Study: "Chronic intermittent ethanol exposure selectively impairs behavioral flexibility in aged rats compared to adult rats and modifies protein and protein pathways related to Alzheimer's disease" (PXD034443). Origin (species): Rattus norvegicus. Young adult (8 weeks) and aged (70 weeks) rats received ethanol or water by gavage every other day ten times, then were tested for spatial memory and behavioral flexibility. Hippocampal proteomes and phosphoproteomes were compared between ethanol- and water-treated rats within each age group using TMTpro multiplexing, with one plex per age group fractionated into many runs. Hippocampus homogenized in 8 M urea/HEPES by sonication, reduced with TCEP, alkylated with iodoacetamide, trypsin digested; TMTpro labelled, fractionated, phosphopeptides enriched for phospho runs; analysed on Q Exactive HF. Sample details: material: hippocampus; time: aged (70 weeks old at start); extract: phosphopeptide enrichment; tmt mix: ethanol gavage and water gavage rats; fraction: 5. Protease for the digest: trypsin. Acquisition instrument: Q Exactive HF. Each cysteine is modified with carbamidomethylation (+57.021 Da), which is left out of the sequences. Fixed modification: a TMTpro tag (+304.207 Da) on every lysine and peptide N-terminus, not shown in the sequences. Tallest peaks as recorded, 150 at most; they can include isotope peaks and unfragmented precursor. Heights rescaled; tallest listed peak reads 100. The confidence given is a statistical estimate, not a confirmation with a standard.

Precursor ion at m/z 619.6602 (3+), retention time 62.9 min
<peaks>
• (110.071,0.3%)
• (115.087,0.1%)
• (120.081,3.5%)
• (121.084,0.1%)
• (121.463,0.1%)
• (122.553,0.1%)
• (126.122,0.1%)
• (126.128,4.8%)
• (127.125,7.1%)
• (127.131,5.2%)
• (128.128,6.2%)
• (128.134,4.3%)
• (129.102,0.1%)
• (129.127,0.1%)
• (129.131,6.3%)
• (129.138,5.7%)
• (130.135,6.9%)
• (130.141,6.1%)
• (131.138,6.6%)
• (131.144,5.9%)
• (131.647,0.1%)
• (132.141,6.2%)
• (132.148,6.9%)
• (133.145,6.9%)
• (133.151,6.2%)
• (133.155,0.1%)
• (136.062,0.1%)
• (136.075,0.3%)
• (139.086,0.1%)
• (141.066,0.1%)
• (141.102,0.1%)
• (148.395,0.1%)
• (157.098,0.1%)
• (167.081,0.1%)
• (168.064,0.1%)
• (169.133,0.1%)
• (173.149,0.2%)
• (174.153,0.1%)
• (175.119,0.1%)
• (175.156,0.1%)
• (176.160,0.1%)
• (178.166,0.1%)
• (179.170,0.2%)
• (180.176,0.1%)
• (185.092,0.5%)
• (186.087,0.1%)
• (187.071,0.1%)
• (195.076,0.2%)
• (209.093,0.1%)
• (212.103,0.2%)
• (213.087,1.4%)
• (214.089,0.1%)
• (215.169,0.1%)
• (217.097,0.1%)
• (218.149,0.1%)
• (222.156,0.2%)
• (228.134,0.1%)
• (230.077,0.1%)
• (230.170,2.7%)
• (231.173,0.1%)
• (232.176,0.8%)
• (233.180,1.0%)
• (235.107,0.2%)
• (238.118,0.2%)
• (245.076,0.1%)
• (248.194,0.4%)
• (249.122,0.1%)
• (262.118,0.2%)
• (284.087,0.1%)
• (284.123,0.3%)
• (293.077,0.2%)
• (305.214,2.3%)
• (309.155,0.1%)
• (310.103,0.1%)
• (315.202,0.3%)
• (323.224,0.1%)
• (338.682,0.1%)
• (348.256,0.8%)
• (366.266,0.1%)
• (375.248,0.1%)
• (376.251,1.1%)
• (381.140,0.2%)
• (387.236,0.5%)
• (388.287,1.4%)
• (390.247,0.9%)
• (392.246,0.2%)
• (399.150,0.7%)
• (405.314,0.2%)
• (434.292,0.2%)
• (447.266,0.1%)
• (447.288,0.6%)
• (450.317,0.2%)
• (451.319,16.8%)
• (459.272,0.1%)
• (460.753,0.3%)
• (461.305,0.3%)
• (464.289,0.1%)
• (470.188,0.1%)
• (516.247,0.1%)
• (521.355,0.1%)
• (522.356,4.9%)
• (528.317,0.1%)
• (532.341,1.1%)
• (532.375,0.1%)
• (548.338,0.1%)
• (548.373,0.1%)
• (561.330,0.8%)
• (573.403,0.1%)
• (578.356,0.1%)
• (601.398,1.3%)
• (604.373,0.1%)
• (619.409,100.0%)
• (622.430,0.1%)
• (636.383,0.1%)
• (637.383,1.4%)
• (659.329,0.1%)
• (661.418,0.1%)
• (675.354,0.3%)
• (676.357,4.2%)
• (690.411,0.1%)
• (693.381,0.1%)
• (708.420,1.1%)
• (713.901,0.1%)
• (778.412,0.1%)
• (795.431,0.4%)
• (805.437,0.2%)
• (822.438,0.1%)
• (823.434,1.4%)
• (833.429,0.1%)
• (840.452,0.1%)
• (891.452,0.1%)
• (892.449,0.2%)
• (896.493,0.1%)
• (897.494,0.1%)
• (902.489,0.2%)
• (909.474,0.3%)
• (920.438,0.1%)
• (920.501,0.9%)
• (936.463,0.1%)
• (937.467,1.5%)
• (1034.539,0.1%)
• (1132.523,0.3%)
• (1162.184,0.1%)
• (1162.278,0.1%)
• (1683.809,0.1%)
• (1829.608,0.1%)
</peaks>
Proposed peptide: AANDFNPDADAK
Confidence: confident
Alternatives: none found
Modifications: only the fixed ones
Mass error: +1.4 ppm
Observed mass: 1855.959 Da
Annotated peaks:
- y1+, 451.32
- tag reporter, 127.13
- tag reporter, 130.14
- tag reporter, 132.15
- tag reporter, 133.15
- tag reporter, 131.14
- tag reporter, 129.13
- tag reporter, 128.13
- tag reporter, 133.15
- tag reporter, 132.14
- tag reporter, 130.14
- tag reporter, 131.14
- tag reporter, 129.14
- tag reporter, 127.13
- y2+, 522.36
- tag reporter, 126.13
- tag reporter, 128.13
- b4+, 676.36
- imm F, 120.08
- intact tag, 305.21
- b6+, 937.47
- y3+, 637.38
- int. PD, 213.09
- y4+, 708.42
- b1+, 376.25
- y6+, 920.50
- b3+, 561.33
- a1+, 348.26
- int. PDAD, 399.15
- b2+, 447.29
- int. PD-CO, 185.09
- int. PDA, 284.12
- b8-NH3+, 1132.52
- y6++, 460.75
- a6+, 909.47
- y5-H2O+, 805.44
- y1-NH3+, 434.29
- int. NP, 212.10
- int. FN, 262.12
- y6-H2O+, 902.49
- imm F 13C, 121.08
- tag reporter, 133.16
- int. ND, 230.08
- y4-H2O+, 690.41
- int. DA, 187.07
- b6-NH3+, 920.44
- int. PDADA, 470.19
- tag reporter, 126.12
- tag reporter, 129.13
- int. AN, 186.09
- b4-NH3+, 659.33
- int. PD 13C, 214.09